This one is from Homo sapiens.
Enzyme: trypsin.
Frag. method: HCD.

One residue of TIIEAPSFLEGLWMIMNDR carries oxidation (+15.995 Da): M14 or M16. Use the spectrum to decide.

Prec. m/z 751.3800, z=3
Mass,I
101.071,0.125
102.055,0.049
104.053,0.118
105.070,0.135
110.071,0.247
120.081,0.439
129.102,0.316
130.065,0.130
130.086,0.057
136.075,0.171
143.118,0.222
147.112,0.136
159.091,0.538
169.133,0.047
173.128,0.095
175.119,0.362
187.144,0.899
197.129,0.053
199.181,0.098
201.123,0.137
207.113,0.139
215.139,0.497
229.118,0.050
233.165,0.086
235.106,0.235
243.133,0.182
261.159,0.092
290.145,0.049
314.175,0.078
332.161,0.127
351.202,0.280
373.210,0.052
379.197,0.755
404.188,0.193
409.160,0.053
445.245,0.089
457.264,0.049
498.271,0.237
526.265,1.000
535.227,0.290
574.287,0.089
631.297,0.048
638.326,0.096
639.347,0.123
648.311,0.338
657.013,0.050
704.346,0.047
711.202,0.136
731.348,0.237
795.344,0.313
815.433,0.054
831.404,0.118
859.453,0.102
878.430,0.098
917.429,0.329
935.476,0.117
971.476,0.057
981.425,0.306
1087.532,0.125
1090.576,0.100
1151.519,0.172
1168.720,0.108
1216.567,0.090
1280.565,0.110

When tested against y4 at 535.227 and y5 at 648.311, the placement at M14 holds and the placement at M16 does not. It sits on M14: TIIEAPSFLEGLWM(ox)IMNDR.

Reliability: 0.90
Labelled peaks:
- 175.119: y1
- 290.145: y2
- 404.188: y3
- 535.227: y4
- 648.311: y5
- 795.344: y6
- 981.425: y7
- 1151.519: y9
- 1280.565: y10
- 215.139: b2
- 457.264: b4
- 859.453: b8
- 731.348: y6-CH4SO
- 917.429: y7-CH4SO
- 1087.532: y9-CH4SO
- 1216.567: y10-CH4SO
- 197.129: b2-H2O
- 187.144: a2
- 332.161: int. PSF
- 445.245: int. PSFL
- 574.287: int. PSFLE
- 102.055: imm(E)
- 104.053: imm(M)
- 120.081: imm(F)
- 159.091: imm(W)